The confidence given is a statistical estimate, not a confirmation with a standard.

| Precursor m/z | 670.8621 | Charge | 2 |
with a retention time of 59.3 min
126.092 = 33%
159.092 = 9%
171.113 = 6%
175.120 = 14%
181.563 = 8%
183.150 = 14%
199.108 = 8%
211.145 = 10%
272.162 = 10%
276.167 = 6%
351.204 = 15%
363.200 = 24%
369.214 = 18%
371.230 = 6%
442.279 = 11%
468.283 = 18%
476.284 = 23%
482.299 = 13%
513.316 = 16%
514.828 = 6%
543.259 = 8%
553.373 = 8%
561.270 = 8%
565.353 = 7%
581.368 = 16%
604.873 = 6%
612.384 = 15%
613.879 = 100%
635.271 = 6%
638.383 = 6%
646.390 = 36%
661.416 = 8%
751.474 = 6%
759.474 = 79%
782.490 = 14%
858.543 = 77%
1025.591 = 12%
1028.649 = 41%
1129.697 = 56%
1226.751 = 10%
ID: EWGWK(+42.01)VAPK(+42.01)R (confidence 0.40)
Precursor neutral mass: 1339.710 Da
Ions assigned: imm K(ac)-NH3 at 126.092 | y4 at 513.316 | y5 at 612.384 | y1 at 175.120 | y6 at 782.490 | y8 at 1025.591 | y3 at 442.279 | imm W at 159.092

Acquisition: Organism(s): Saccharomyces cerevisiae. Experimental condition: material: cells; medium: medium lacking leucine and uracil. Peptides were generated by digestion with trypsin. These are HCD spectra acquired on Orbitrap Eclipse.